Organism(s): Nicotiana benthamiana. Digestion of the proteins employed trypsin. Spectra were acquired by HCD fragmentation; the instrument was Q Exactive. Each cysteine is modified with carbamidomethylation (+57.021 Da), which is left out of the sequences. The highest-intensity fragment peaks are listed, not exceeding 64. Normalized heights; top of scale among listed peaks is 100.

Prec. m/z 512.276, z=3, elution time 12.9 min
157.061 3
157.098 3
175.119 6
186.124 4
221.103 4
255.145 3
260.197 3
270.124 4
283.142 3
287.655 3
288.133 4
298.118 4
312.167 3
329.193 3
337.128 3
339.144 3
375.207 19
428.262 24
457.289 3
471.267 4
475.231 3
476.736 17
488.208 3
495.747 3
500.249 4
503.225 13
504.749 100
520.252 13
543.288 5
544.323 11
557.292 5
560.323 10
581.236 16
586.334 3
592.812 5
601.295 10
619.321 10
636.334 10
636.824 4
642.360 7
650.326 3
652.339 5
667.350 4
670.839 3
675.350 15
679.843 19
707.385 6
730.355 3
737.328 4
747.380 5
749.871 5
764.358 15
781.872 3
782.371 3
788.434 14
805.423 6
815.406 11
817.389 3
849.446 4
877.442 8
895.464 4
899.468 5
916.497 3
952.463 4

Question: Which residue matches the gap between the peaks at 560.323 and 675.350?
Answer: Gap: 115.027 | Match: aspartate (D) | Residue mass: 115.027

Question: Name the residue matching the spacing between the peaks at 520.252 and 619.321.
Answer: The separation is 99.069, consistent with valine (V) at residue mass 99.068.

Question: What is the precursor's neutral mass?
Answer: With 1.00728 as the proton mass, (m/z − 1.00728) × 3 = 1533.806 Da.

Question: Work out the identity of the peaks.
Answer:
mz,ion
375.21,y3 +PMK
560.32,y5 +GK
675.35,y6 +D
788.43,y7 +L
916.50,y8 +Q
520.25,b4
619.32,b5 +V
747.38,b6 +Q
899.47,y8-17
503.23,b4-17
730.36,b6-17

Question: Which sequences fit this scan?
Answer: KYNNVQLDGKPMK - 90%